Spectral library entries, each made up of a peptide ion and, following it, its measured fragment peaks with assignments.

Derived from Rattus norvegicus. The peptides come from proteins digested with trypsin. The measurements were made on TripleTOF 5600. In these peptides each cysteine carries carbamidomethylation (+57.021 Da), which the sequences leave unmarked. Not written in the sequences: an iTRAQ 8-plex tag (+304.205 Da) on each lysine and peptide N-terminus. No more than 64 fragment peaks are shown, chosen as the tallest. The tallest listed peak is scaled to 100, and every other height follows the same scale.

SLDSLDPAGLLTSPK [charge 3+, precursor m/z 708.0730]
110.074[43]
139.087[30]
141.092[44]
143.101[35]
147.108[31]
159.098[31]
200.180[24]
201.105[28]
201.173[27]
201.186[100]
203.183[34]
215.123[24]
219.190[75]
221.190[24]
225.108[24]
226.118[44]
233.111[24]
242.152[31]
305.208[54]
316.157[18]
321.129[18]
323.218[25]
362.230[29]
374.238[31]
377.168[21]
378.719[24]
392.242[41] [b1]
404.273[73]
414.269[31]
418.294[21]
442.275[31]
451.293[20]
451.318[92] [y1]
472.763[24]
499.284[18]
504.294[18]
505.311[21]
517.367[20]
548.360[41]
548.380[41] [y2]
585.848[29] [y9-NH3 2+]
619.325[21]
620.327[34]
620.360[27] [b3]
635.386[21]
640.331[21]
650.324[21]
657.363[21]
689.345[21]
689.397[18]
717.489[18]
736.431[36]
792.461[18]
802.461[30] [b5-H2O]
820.471[19] [b5]
850.514[22]
917.507[35]
934.498[24]
935.500[81] [b6]
935.525[34]
1159.605[21]
1160.607[41] [b9]
1413.761[36]
1510.850[43]
Probability: 0.99

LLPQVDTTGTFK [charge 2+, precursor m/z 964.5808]
143.102[29]
145.100[17]
147.108[19]
161.112[12]
201.181[40]
203.188[17]
219.197[19]
226.112[19]
226.126[21]
304.221[23]
304.240[15]
305.208[36] [intact tag]
325.175[8]
343.158[10] [int. QVD]
344.128[8]
390.301[23] [a1]
417.291[14]
418.291[100] [b1]
420.229[8]
423.179[10]
436.251[8]
440.218[12]
451.310[15] [y1]
503.376[17] [a2]
507.279[6]
523.237[6]
531.359[23]
531.376[36] [b2]
531.406[8]
598.380[11] [y2]
607.333[6]
751.352[6]
756.481[16] [b4]
821.453[6]
912.476[4]
940.539[6] [y6-H2O]
970.581[6] [b6]
996.535[6]
1030.513[4]
1036.621[4]
1093.560[4]
1153.620[4]
1178.587[4]
1397.717[13] [y10]
1397.803[12]
Probability: 0.99